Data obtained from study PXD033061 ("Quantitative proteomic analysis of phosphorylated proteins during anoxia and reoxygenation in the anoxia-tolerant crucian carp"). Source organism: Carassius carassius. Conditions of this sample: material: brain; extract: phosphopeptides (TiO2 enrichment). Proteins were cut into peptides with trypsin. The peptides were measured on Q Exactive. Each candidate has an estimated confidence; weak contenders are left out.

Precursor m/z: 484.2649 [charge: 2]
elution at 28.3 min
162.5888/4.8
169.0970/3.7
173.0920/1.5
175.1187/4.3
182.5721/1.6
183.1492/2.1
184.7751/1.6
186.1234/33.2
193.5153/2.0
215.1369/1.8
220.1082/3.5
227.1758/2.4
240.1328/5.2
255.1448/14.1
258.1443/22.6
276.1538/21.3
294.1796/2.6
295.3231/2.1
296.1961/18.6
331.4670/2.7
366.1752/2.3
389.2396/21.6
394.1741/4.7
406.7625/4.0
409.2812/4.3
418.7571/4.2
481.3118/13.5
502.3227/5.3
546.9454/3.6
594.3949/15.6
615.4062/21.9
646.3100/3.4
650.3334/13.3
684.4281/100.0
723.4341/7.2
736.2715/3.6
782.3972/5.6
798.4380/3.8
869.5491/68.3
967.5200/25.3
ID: KGIS[Phospho]LLEK
Certainty: 85%
Could also be: GKIS[Phospho]LLEK [10%]
Two adjacent residues could be the other way round.
Formula: C40H75N10O15P | Theoretical neutral mass: 966.5151 Da | Matched intensity: 58% | Cleavages seen: 4 of 7 | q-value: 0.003 | Stretches of unproven order: K1-G2, I3-S4, E7-K8
Peak labels (top candidate): 276.1538 y2, 389.2396 y3, 502.3227 y4, 782.3972 y6, 186.1234 b2, 258.1443 y2-H2O, 684.4281 y6-H3PO4, 169.0970 b2-NH3, 481.3118 b5-H3PO4, 594.3949 b6-H3PO4, 723.4341 b7-H3PO4, 967.5200 p, 227.1758 int(LL), 394.1741 int(IS[Phospho]L)